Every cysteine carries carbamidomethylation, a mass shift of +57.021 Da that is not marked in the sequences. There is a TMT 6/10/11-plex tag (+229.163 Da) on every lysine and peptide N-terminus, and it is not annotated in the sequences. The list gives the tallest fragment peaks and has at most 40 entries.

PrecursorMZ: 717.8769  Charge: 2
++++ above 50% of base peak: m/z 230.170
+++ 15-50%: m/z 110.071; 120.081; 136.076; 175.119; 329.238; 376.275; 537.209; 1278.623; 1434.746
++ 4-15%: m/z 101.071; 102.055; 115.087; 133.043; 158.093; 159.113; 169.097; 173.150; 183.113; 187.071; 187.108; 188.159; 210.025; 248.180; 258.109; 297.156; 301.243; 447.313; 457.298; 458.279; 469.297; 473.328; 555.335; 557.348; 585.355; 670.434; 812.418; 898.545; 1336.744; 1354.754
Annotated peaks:
175.119 → y1
537.209 → y4
329.238 → b1
458.279 → b2
557.348 → b3
670.434 → b4
898.545 → b6
158.093 → y1-NH3
301.243 → a1
1434.746 → prec
102.055 → imm(E)
133.043 → imm(C(cam))
230.170 → intact tag
Best hit: VEVILDCSDR, very strong, 99%
Calculated mass: 1433.7387 Da
Mass error: +0.4 ppm
Bonds covered: 6 of 9
Protein match: Synaptopodin-2 (SYNPO2, Q9UMS6)
Position in protein: 284-293
Species: Homo sapiens
Precursor neutral mass: 1433.739 Da
Order not fixed by the main ion series: L5-D6, C7-D9

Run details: Derived from Homo sapiens. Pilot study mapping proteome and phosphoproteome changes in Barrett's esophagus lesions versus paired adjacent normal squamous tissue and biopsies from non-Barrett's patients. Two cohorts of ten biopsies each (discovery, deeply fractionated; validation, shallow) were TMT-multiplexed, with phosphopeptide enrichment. Conditions of this sample: material: esophageal biopsy; multiplexed: Barrett's esophagus, paired adjacent normal and non-Barrett's control biopsies. Protein digestion was performed with trypsin. The data come from Q Exactive HF-X. Multiply charged fragments may be listed at their singly charged m/z, since the data were charge-deconvoluted.